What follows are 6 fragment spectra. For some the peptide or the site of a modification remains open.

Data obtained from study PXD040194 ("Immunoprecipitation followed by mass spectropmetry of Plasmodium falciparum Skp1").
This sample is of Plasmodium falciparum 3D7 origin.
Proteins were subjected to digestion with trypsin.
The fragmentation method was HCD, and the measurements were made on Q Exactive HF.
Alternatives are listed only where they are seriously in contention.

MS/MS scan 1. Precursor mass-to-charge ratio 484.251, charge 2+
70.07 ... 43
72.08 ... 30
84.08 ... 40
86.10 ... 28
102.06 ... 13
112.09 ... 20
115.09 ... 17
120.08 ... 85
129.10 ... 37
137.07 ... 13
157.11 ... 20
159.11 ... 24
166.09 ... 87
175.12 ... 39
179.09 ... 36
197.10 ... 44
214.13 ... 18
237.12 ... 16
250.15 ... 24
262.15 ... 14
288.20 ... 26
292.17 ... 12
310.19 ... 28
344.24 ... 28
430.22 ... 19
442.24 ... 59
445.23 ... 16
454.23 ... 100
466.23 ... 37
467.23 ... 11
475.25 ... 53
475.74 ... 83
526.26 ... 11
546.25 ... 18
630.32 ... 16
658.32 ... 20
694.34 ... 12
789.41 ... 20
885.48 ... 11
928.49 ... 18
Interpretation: GRLDSELR + a sodium ion in place of a proton (+21.982 Da) (site open)
ID confidence: 0.90
Not ruled out: none
Neutral mass: 966.487 Da
Ions assigned:
70.07 ... 43 (unknown)
72.08 ... 30 (unknown)
84.08 ... 40 (unknown)
86.10 ... 28 (immonium L/I)
102.06 ... 13 (unknown)
112.09 ... 20 (immonium R-NH3)
115.09 ... 17 (unknown)
120.08 ... 85 (unknown)
129.10 ... 37 (unknown)
137.07 ... 13 (unknown)
157.11 ... 20 (y1-H2O)
159.11 ... 24 (unknown)
166.09 ... 87 (unknown)
175.12 ... 39 (y1)
179.09 ... 36 (unknown)
197.10 ... 44 (b2-NH3)
214.13 ... 18 (b2)
237.12 ... 16 (unknown)
250.15 ... 24 (unknown)
262.15 ... 14 (unknown)
288.20 ... 26 (y2)
292.17 ... 12 (unknown)
310.19 ... 28 (b3-NH3)
344.24 ... 28 (unknown)
430.22 ... 19 (unknown)
442.24 ... 59 (b4)
445.23 ... 16 (unknown)
454.23 ... 100 (unknown)
466.23 ... 37 (unknown)
467.23 ... 11 (unknown)
475.25 ... 53 (p-H2O^2)
475.74 ... 83 (p-NH3^2)
526.26 ... 11 (y4)
546.25 ... 18 (unknown)
630.32 ... 16 (unknown)
658.32 ... 20 (unknown)
694.34 ... 12 (unknown)
789.41 ... 20 (unknown)
885.48 ... 11 (unknown)
928.49 ... 18 (unknown)

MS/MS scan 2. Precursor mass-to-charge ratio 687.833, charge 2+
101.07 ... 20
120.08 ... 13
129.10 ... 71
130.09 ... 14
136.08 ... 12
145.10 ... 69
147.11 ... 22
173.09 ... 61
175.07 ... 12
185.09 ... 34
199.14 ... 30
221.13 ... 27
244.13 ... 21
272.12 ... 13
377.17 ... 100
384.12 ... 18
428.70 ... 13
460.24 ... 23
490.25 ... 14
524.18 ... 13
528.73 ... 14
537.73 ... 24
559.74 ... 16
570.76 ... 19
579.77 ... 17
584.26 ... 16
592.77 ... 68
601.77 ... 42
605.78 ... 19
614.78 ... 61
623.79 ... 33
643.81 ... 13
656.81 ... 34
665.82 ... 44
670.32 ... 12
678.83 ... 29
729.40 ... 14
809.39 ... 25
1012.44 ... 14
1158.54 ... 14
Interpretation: unknown
Neutral mass: 1373.651 Da

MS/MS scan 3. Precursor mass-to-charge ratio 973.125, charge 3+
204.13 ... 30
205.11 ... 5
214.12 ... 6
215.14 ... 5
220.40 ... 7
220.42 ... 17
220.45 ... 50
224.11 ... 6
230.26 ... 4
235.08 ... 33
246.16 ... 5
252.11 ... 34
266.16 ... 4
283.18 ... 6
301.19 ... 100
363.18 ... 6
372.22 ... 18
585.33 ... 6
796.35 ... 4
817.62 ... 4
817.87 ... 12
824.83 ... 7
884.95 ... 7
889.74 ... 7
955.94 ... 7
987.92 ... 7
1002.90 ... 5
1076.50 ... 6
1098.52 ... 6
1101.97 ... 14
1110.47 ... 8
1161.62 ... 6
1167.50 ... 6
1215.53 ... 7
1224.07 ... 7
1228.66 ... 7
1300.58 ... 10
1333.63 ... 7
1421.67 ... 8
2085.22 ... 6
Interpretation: NHKEEMSQLTGQNSGDVNVEINVAPGK and a sodium ion in place of a proton (+21.982 Da), position not fixed by the fragments
ID confidence: 0.40
Not ruled out: none
Neutral mass: 2916.353 Da
Ions assigned:
204.13 ... 30 (y2)
205.11 ... 5 (unknown)
214.12 ... 6 (int VN)
215.14 ... 5 (int LT)
220.40 ... 7 (unknown)
220.42 ... 17 (unknown)
220.45 ... 50 (unknown)
224.11 ... 6 (a2)
230.26 ... 4 (unknown)
235.08 ... 33 (b2-NH3)
246.16 ... 5 (unknown)
252.11 ... 34 (b2)
266.16 ... 4 (int HK)
283.18 ... 6 (y3-H2O)
301.19 ... 100 (y3)
363.18 ... 6 (b3-NH3)
372.22 ... 18 (y4)
585.33 ... 6 (y6)
796.35 ... 4 (unknown)
817.62 ... 4 (unknown)
817.87 ... 12 (unknown)
824.83 ... 7 (unknown)
884.95 ... 7 (unknown)
889.74 ... 7 (unknown)
955.94 ... 7 (unknown)
987.92 ... 7 (unknown)
1002.90 ... 5 (unknown)
1076.50 ... 6 (unknown)
1098.52 ... 6 (unknown)
1101.97 ... 14 (b20-NH3^2)
1110.47 ... 8 (b20^2)
1161.62 ... 6 (y11)
1167.50 ... 6 (unknown)
1215.53 ... 7 (b22-NH3^2)
1224.07 ... 7 (b22^2)
1228.66 ... 7 (unknown)
1300.58 ... 10 (b24-NH3^2)
1333.63 ... 7 (y25^2)
1421.67 ... 8 (unknown)
2085.22 ... 6 (unknown)

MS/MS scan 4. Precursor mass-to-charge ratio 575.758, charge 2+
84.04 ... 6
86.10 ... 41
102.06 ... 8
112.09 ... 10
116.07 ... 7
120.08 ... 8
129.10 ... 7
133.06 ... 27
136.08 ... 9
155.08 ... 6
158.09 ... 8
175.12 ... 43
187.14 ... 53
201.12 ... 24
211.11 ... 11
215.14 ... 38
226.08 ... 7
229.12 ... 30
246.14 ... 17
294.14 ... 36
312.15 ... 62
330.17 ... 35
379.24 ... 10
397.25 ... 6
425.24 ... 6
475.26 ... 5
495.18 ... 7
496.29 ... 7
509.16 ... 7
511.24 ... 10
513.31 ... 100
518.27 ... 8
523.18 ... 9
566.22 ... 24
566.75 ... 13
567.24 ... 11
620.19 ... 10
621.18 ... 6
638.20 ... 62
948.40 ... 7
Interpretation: ENAGEDPGLAR with a sodium ion in place of a proton (+21.982 Da); the site is not settled
ID confidence: 0.30
Not ruled out: none
Neutral mass: 1149.501 Da
Ions assigned:
84.04 ... 6 (immonium E-H2O)
86.10 ... 41 (immonium L/I)
102.06 ... 8 (a1)
112.09 ... 10 (immonium R-NH3)
116.07 ... 7 (unknown)
120.08 ... 8 (unknown)
129.10 ... 7 (unknown)
133.06 ... 27 (unknown)
136.08 ... 9 (unknown)
155.08 ... 6 (int PG)
158.09 ... 8 (y1-NH3)
175.12 ... 43 (y1)
187.14 ... 53 (unknown)
201.12 ... 24 (unknown)
211.11 ... 11 (unknown)
215.14 ... 38 (unknown)
226.08 ... 7 (b2-H2O)
229.12 ... 30 (unknown)
246.14 ... 17 (unknown)
294.14 ... 36 (unknown)
312.15 ... 62 (unknown)
330.17 ... 35 (unknown)
379.24 ... 10 (unknown)
397.25 ... 6 (unknown)
425.24 ... 6 (unknown)
475.26 ... 5 (unknown)
495.18 ... 7 (a5)
496.29 ... 7 (y5-NH3)
509.16 ... 7 (unknown)
511.24 ... 10 (y10^2)
513.31 ... 100 (y5)
518.27 ... 8 (unknown)
523.18 ... 9 (b5)
566.22 ... 24 (unknown)
566.75 ... 13 (p-H2O^2)
567.24 ... 11 (p-NH3^2)
620.19 ... 10 (b6-H2O)
621.18 ... 6 (b6-NH3)
638.20 ... 62 (b6)
948.40 ... 7 (unknown)

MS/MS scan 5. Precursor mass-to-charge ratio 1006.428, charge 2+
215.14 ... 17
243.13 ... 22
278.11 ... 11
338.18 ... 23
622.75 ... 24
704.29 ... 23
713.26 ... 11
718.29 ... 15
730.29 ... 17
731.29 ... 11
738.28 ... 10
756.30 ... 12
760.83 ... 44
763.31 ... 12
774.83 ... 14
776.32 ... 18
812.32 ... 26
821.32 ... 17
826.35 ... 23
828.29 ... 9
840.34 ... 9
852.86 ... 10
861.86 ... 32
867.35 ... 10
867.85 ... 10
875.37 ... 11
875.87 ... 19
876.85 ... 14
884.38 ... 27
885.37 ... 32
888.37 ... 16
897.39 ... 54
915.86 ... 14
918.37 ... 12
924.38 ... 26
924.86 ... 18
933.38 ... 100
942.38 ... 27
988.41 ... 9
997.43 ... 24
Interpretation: unidentified
Neutral mass: 2010.841 Da

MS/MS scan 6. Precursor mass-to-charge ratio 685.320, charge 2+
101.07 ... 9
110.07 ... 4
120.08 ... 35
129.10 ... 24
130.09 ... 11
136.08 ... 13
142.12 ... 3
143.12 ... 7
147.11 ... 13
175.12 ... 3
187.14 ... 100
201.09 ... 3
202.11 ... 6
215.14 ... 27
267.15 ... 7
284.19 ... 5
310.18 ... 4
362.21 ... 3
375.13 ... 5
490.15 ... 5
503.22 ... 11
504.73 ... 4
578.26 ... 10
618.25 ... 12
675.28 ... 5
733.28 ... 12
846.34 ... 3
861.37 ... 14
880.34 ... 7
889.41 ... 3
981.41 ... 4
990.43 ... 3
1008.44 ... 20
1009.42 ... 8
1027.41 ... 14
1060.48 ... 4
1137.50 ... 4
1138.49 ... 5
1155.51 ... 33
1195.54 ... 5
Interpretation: TIFFKDDGNYK + a sodium ion in place of a proton (+21.982 Da) (site open)
ID confidence: 0.90
Not ruled out: none
Protein match: Green fluorescent protein (GFP, P42212)
Protein's organism: Aequorea victoria
Neutral mass: 1368.625 Da
Ions assigned:
101.07 ... 9 (unknown)
110.07 ... 4 (unknown)
120.08 ... 35 (immonium F)
129.10 ... 24 (y1-H2O)
130.09 ... 11 (y1-NH3)
136.08 ... 13 (immonium Y)
142.12 ... 3 (unknown)
143.12 ... 7 (unknown)
147.11 ... 13 (y1)
175.12 ... 3 (unknown)
187.14 ... 100 (a2)
201.09 ... 3 (unknown)
202.11 ... 6 (unknown)
215.14 ... 27 (b2)
267.15 ... 7 (unknown)
284.19 ... 5 (unknown)
310.18 ... 4 (y2)
362.21 ... 3 (b3)
375.13 ... 5 (unknown)
490.15 ... 5 (unknown)
503.22 ... 11 (unknown)
504.73 ... 4 (y8^2)
578.26 ... 10 (y9^2)
618.25 ... 12 (y5)
675.28 ... 5 (unknown)
733.28 ... 12 (y6)
846.34 ... 3 (unknown)
861.37 ... 14 (y7)
880.34 ... 7 (unknown)
889.41 ... 3 (b7)
981.41 ... 4 (unknown)
990.43 ... 3 (y8-H2O)
1008.44 ... 20 (y8)
1009.42 ... 8 (unknown)
1027.41 ... 14 (unknown)
1060.48 ... 4 (b9)
1137.50 ... 4 (y9-H2O)
1138.49 ... 5 (y9-H2O+i)
1155.51 ... 33 (y9)
1195.54 ... 5 (unknown)